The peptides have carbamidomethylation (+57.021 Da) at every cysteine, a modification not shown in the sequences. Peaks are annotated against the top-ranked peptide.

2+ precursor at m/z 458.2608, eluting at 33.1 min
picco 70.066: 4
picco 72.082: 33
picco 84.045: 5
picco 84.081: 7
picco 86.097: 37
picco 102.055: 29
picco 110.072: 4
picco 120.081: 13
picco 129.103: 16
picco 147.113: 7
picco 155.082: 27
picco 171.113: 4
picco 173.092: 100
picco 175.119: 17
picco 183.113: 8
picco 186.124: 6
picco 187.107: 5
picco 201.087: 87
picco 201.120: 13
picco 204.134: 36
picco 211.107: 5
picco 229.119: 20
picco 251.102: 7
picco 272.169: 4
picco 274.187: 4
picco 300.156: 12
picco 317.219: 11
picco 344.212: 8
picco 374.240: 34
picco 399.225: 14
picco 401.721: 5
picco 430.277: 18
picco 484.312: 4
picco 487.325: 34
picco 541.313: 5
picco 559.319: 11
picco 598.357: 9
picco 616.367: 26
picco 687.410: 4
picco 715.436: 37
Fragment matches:
147.113,y1
204.134,y2
317.219,y3
374.240,y4
487.325,y5
616.367,y6
715.436,y7
201.087,b2
300.156,b3
129.103,y1-H2O
186.124,y2-H2O
187.107,y2-NH3
598.357,y6-H2O
173.092,a2
171.113,internal IG
211.107,internal EV-H2O
229.119,internal EV
399.225,internal VEIG
72.082,imm V
84.045,imm E-H2O
84.081,imm K-NH3
86.097,imm L/I
102.055,imm E
Peptide: AEVEIGIGK 99%
PTMs: none
Elemental formula: C40H70N10O14
Mass error: -0.3 ppm
Protein match: Inosine-5'-monophosphate dehydrogenase (FRAAL1140, Q0RRL4)
Position in protein: 2-10
Organism: Frankia alni

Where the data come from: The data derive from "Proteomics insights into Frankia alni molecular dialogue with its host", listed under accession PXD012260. Biological source: Frankia alni ACN14a. Sample conditions: strain: ACN14a. enzyme=trypsin. Acquisition instrument: Q Exactive.